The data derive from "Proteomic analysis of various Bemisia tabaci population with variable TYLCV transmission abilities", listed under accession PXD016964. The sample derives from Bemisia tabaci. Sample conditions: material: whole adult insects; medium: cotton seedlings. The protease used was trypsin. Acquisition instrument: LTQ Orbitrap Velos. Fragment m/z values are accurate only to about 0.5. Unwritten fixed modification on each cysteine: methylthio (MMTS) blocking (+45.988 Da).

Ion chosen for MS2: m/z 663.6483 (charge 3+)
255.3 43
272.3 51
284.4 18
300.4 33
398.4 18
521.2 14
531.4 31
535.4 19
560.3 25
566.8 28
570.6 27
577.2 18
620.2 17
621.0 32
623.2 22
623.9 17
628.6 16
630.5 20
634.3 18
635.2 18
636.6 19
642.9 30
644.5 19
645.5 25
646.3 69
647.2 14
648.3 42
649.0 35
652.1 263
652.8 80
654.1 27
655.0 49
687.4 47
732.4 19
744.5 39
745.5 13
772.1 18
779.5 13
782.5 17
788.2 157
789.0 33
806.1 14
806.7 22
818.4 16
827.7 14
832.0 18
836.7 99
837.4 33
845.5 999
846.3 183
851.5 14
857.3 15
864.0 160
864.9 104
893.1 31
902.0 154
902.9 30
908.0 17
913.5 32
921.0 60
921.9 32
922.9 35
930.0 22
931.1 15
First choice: WLDSNQLADKEEFEHK (prob. 99%)
Modified residues: none
Calculated mass: 1987.9276 Da
Intensity explained: 42%
Backbone bonds with an ion: 7 of 15
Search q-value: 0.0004
From protein: Heat shock 70 kDa protein cognate 4 (hsp70, Q45XA6)
Residues: 582-597
Species: Bemisia tabaci
Observed mass: 1987.923 Da
Interpreted peaks: y4 at 560.3 | y8^2 at 531.4 | y9^2 at 566.8 | y11^2 at 687.4 | y13^2 at 788.2 | y14^2 at 845.5 | y15^2 at 902.0 | y14-18^2 at 836.7